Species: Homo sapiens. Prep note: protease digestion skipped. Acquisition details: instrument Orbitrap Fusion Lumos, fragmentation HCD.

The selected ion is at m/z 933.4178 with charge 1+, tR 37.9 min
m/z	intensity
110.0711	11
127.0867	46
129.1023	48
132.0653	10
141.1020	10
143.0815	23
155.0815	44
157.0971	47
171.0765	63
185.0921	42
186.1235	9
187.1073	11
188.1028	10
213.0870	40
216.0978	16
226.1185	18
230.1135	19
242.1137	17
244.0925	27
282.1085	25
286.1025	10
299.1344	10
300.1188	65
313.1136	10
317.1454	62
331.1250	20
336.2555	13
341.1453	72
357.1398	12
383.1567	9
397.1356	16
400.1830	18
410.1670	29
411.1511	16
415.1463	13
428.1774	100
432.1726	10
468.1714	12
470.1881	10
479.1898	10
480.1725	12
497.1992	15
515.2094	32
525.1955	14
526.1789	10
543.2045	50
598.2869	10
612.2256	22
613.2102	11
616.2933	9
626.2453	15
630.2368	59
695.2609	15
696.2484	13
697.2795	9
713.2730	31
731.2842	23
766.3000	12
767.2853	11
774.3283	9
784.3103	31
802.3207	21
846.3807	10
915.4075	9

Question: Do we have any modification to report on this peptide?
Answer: No reportable modification.

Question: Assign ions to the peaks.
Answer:
428.1774	b4
341.1453	internal-PDQ
300.1188	b3
630.2368	b6
543.2045	internal-PDQSD
157.0971	a2
185.0921	b2
515.2094	b5
713.2730	b7-H2O
784.3103	b8-H2O
410.1670	b4-H2O
731.2842	b7
612.2256	b6-H2O
802.3207	b8
331.1250	internal-DQS
400.1830	a4
411.1511	b4-NH3
497.1992	b5-H2O
613.2102	b6-NH3
313.1136	internal-DQS-H2O
846.3807	y8
432.1726	internal-QSDT
616.2933	y6-H2O
915.4075	parent-H2O
774.3283	a8

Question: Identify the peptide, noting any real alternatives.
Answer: SPDQSDTAL, 99%

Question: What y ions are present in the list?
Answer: y8.

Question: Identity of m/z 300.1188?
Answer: It is b3 at m/z 300.1188: the first 3 residues (SPD), charge 1+.